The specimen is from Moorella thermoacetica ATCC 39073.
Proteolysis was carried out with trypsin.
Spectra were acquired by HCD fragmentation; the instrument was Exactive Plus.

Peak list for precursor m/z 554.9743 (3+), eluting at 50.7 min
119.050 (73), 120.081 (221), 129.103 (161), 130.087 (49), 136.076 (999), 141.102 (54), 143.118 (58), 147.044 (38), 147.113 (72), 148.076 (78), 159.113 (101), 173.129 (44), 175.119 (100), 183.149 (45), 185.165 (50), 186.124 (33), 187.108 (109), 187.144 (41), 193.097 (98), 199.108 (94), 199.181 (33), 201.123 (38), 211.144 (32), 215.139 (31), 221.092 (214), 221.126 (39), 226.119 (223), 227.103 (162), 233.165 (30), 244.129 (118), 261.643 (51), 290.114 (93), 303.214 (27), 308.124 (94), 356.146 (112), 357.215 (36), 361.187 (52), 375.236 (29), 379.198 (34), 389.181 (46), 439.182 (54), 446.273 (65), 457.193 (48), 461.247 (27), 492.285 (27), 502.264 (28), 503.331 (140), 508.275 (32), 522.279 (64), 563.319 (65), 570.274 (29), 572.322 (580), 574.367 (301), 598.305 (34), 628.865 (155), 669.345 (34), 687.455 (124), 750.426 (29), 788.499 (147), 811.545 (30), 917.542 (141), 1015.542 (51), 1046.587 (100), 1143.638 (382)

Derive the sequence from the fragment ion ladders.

Precursor m/z 554.9743, charge 3+, neutral mass 1661.901 Da.

y series, C-terminal residue first, counted from water plus a proton (19.018):
y1 147.113: +128.095 = K
y2 303.214: +156.101 = R
y4 503.331: +200.117 = a gap consistent with L/I + S, or T + V
y5 574.367: +71.036 = A
y6 687.455: +113.088 = L/I
y7 788.499: +101.044 = T
y8 917.542: +129.043 = E
y9 1046.587: +129.045 = E
y10 1143.638: +97.051 = P
MH+ exceeds the last y ion by 519.27, corresponding to a gap, left open

The b series is read from the N-terminus and starts from a proton (1.007):
b2 221.092: +220.085 = a gap consistent with G + Y
b3 308.124: +87.032 = S

The complement of y 1143.638 lies 212.15 from b 308.124: a gap consistent with L/I + V

The steps fix {220.085}S{212.15}PEETLA{200.117}RK, where a mass stands for residues that they leave open. Any L could be I.

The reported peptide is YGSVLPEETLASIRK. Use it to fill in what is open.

YG accounts for the 220.085 gap (calc. 220.085).
VL accounts for the 212.15 gap (calc. 212.152).
SI accounts for the 200.117 gap (calc. 200.116).
Peptide mass: 1661.899 Da (calculated).

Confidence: 99%
Marked peaks: 129.10 = y1-H2O+; 130.09 = y1-NH3+; 136.08 = immonium Y; 147.11 = y1+; 159.11 = SV-CO internal; 173.13 = SI-CO internal; 183.15 = LP-CO internal; 187.11 = SV internal; 187.14 = TL-CO internal; 193.10 = a2+; 199.11 = PE-CO internal; 201.12 = SI internal; 211.14 = LP internal; 215.14 = TL internal; 221.09 = b2+; 226.12 = GSV-H2O internal; 227.10 = PE internal; 244.13 = GSV internal; 290.11 = b3-H2O+; 303.21 = y2+; 308.12 = b3+; 356.15 = PEE internal; 357.22 = GSVL internal; 389.18 = b4-H2O+; 457.19 = PEET internal; 502.26 = b5-H2O+; 503.33 = y4+; 563.32 = y10-H2O++; 570.27 = PEETL internal; 572.32 = y10++; 574.37 = y5+; 628.87 = y11++; 687.46 = y6+; 750.43 = y14++; 788.50 = y7+; 917.54 = y8+; 1046.59 = y9+; 1143.64 = y10+